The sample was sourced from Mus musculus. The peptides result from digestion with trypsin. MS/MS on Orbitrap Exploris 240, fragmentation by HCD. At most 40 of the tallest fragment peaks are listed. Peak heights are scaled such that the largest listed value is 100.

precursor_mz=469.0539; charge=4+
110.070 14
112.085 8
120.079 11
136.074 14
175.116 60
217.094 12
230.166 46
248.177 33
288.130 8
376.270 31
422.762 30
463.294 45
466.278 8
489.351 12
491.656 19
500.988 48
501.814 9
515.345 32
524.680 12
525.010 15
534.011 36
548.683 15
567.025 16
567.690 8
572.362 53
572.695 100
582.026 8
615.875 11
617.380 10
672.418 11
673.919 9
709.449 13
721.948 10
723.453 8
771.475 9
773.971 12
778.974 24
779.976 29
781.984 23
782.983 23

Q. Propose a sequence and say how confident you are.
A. [TMT6plex]-AAK[TMT6plex]DSVK[TMT6plex]LVVR, very strong

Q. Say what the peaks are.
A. 175.116 (y(1)+), 500.988 (b(8)+++), 230.166 (tag ion), 463.294 (b(7)+++), 534.011 (b(9)+++), 515.345 (y(7)++), 422.762 (b(4)++), 525.010 (y(10)+++), 466.278 (b(5)++), 112.085 (Imm-R-NH3)

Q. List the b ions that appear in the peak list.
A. b4, b5, b7, b8 and b9.

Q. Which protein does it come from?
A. Protein lin-7 homolog A (Lin7a, Q8JZS0), residues 177 to 187.

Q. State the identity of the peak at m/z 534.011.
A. m/z 534.011, ion b(9)+++, the first 9 residues (AAKDSVKLV), charge 3+.